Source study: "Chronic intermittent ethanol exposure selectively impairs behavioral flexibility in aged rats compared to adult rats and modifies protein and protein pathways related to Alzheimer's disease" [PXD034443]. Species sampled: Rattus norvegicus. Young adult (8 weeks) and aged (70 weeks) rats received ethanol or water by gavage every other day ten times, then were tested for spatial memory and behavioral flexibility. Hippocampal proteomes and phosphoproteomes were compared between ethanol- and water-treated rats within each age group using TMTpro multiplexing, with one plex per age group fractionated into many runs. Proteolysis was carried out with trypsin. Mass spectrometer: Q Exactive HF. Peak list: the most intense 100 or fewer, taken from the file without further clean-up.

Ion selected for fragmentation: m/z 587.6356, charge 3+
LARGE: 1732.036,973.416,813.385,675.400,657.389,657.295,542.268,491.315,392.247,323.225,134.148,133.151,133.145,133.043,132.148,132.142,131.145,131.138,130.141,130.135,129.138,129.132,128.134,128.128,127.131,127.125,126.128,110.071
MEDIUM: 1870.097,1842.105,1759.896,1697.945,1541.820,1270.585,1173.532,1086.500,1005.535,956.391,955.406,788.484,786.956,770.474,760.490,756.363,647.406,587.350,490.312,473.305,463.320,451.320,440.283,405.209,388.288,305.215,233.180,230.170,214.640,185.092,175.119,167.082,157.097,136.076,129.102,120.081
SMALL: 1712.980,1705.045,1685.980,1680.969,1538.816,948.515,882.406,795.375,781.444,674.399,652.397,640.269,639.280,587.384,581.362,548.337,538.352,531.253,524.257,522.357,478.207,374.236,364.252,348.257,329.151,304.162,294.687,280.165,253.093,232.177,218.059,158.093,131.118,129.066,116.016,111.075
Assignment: (tmtpro)-SVPSLC(cam)GVDHTER
Certainty: 0.99
PTMs: a TMTpro tag on the N-terminus and carbamidomethylation on C6 | Formula: C67[13C]7H122N20[15N]2O25S | Theoretical neutral mass: 1759.8848 Da | Precursor error: +0.1 ppm | Matched intensity: 86% | Bond coverage: 12 of 12 | Stretches of unproven order: none
Assignments: imm. H (110.071), imm. H isotope (111.075), reporter ion (126.128), reporter ion (127.125), reporter ion (127.131), reporter ion (128.128), reporter ion (128.134), int(GV-CO) (129.102), reporter ion (129.132), reporter ion (129.138), reporter ion (130.135), reporter ion (130.141), reporter ion (131.138), reporter ion (131.145), reporter ion (132.142), reporter ion (132.148), imm. C(cam) (133.043), reporter ion (133.145), reporter ion (133.151), reporter ion (134.148), int(GV) (157.097), y1-NH3 (158.093), int(PS-H2O) (167.082), y1 (175.119), int(PS) (185.092), int(C(cam)G) (218.059), int(DH) (253.093), y2 (304.162), whole tag (305.215), y5²⁺ (329.151), a1 (364.252), b1 (392.247), y3 (405.209), a2 (463.320), b2-H2O (473.305), y8-H2O²⁺ (478.207), b2 (491.315), y4-H2O (524.257), y4 (542.268), y5-H2O (639.280), y5-NH3 (640.269), a4 (647.406), y5 (657.295), b4-H2O (657.389), b4 (675.400), y6 (756.363), a5 (760.490), b5-H2O (770.474), b5 (788.484), y7-H2O (795.375), y7 (813.385), b6 (948.515), y8-H2O (955.406), y8-NH3 (956.391), y8 (973.416), b7 (1005.535), y9 (1086.500), y10 (1173.532), y11 (1270.585)